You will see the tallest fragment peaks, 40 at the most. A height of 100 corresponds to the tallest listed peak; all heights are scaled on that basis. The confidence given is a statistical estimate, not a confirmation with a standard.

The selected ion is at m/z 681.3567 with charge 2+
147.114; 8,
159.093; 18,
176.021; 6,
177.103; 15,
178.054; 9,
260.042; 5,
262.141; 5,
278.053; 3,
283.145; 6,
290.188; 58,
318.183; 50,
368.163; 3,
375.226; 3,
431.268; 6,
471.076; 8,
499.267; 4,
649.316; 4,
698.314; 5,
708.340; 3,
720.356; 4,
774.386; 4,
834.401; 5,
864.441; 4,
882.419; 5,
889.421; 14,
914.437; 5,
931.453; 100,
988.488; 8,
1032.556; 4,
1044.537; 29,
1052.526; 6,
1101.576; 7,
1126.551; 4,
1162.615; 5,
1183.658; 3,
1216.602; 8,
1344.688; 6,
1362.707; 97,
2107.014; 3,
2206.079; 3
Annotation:
ion	m/z
y1	147.114
a1	177.103
a2	290.188
b2	318.183
b3	431.268
y6	649.316
y7	720.356
y8	834.401
y9	931.453
y10	1044.537
Candidates: {"(cam)-FLIPNASQAESK": "70%", "something else": "30%"}
Observed mass: 1360.699 Da

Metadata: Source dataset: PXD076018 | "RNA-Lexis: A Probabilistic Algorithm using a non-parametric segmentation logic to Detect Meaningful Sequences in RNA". This sample is of Homo sapiens origin. Protease used: trypsin. The instrument in this experiment was Orbitrap Exploris 480. Processing: isotope clusters collapsed and converted to charge 1; other peaks left as measured.